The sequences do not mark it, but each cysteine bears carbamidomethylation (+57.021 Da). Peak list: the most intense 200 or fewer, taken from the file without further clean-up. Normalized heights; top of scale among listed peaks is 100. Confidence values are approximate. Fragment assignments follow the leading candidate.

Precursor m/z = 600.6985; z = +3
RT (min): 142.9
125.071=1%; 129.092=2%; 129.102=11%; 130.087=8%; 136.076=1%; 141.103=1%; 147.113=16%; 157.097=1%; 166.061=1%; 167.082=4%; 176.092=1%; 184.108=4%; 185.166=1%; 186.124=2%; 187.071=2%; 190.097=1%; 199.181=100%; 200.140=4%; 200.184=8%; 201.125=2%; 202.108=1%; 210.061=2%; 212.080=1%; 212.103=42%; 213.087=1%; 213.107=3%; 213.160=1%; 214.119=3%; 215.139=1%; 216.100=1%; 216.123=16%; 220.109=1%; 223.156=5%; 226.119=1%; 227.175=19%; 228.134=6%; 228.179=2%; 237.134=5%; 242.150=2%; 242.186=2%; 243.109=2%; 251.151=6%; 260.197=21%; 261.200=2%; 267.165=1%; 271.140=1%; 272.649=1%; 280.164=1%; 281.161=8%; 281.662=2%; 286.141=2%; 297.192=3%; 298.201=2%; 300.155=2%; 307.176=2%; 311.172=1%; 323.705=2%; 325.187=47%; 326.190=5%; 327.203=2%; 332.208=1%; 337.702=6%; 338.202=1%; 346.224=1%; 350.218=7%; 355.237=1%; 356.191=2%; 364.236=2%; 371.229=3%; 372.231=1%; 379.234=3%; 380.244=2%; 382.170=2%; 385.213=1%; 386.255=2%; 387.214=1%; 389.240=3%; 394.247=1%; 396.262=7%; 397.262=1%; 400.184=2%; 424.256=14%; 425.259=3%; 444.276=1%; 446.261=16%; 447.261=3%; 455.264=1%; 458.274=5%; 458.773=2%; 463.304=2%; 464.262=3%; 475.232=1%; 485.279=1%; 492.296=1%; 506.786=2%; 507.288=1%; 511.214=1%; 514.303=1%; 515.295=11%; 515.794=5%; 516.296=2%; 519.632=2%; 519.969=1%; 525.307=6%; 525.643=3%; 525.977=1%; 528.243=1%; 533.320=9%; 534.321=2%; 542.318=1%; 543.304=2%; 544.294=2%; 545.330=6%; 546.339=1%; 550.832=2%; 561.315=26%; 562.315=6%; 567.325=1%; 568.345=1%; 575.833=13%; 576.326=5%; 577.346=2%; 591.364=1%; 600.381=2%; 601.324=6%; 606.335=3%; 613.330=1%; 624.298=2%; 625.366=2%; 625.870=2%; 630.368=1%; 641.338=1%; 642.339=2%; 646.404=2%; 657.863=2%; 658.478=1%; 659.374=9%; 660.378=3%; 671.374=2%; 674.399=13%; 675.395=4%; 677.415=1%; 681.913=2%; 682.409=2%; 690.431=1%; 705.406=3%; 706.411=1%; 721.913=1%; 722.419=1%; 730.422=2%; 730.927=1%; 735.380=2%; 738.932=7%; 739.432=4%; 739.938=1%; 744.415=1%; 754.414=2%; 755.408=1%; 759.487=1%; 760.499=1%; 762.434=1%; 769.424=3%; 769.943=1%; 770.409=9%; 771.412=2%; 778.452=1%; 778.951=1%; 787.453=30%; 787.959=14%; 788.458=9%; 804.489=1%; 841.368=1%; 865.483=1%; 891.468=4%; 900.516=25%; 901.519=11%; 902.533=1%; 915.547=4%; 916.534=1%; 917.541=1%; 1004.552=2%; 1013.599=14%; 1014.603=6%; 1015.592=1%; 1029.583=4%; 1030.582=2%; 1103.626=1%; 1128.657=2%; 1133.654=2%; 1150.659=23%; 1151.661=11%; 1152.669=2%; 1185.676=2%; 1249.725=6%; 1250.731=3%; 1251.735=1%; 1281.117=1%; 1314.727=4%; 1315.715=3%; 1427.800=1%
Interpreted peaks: y1 at 147.113; y2 at 260.197; y3 at 389.240; y4 at 446.261; y5 at 545.330; y6 at 659.374; y8 at 900.516; y9 at 1013.599; y10 at 1150.659; y10^2 at 575.833; y11 at 1249.725; y11^2 at 625.366; y12^2 at 681.913; y13^2 at 738.932; y14^2 at 787.453; y14^3 at 525.307; b2 at 227.175; b7^2 at 394.247; y1-H2O at 129.102; y1-NH3 at 130.087; y2-H2O at 242.186; y3-H2O at 371.229; y7-H2O at 769.424; y7-NH3 at 770.409; y7-H2O^2 at 385.213; y10-NH3^2 at 567.325; y13-NH3^2 at 730.422; y14-H2O^2 at 778.452; b14-NH3^2 at 762.434; a2 at 199.181; internal VG at 157.097; internal PN-CO at 184.108; internal LV-CO at 185.166; internal NV-CO at 186.124; internal GE at 187.071; internal NL-CO at 200.140; internal PN at 212.103; internal LV at 213.160; internal NV at 214.119; internal HI-CO at 223.156; internal NL at 228.134; internal VH at 237.134; internal LQ at 242.150; internal QN at 243.109; internal HI at 251.151; internal NVG at 271.140; internal VGE at 286.141; internal GEL at 300.155; internal IPN at 325.187; internal NLV at 327.203; internal LVH at 350.218; internal ILQ at 355.237; internal LQN at 356.191; internal HIL at 364.236; internal NVGE at 400.184; internal PNLV at 424.256; internal LQNV at 455.264; internal LVHI at 463.304; internal NLVH at 464.262; internal HILQ at 492.296; internal PNLVH at 561.315; internal PNLVHI at 674.399; a2 iso1 at 200.184; internal PN iso1 at 213.107; b2 iso1 at 228.179; y2 iso1 at 261.200; internal IPN iso1 at 326.190; y3-H2O iso1 at 372.231; internal PNLV iso1 at 425.259; y4 iso1 at 447.261; y14^3 iso1 at 525.643; y14^3 iso2 at 525.977; y5 iso1 at 546.339; internal PNLVH iso1 at 562.315; y11^2 iso1 at 625.870; y6 iso1 at 660.378; y12^2 iso1 at 682.409; y13-NH3^2 iso1 at 730.927; y13^2 iso1 at 739.432; y13^2 iso2 at 739.938; y7-NH3 iso1 at 771.412; y14-H2O^2 iso1 at 778.951; y14^2 iso1 at 787.959; y14^2 iso2 at 788.458; y8 iso1 at 901.519; y9 iso1 at 1014.603; y10 iso1 at 1151.661; y10 iso2 at 1152.669; y11 iso1 at 1250.731; y11 iso2 at 1251.735
Call: LIPNLVHILQNVGELK
Probability: 99%
Chemical formula: C83H142N22O22
Precursor mass error: +3.8 ppm
Explained intensity: 74%
Bond coverage: 13 of 15
Protein match: Importin N-terminal domain-containing protein (imb-3, Q9N5V3)
Location: 531-546
Protein's organism: Caenorhabditis elegans
Neutral mass: 1799.074 Da
Order not fixed by the main ion series: L9-Q10

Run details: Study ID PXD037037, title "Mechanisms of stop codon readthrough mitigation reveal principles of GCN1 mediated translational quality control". Organisms in this study: Caenorhabditis elegans and Homo sapiens. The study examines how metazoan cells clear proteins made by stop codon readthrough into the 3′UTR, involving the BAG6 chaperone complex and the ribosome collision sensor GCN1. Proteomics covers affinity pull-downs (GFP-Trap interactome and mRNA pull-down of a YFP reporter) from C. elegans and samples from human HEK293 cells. The digest was prepared with trypsin. Mass spectrometer Q Exactive HF, fragmentation HCD.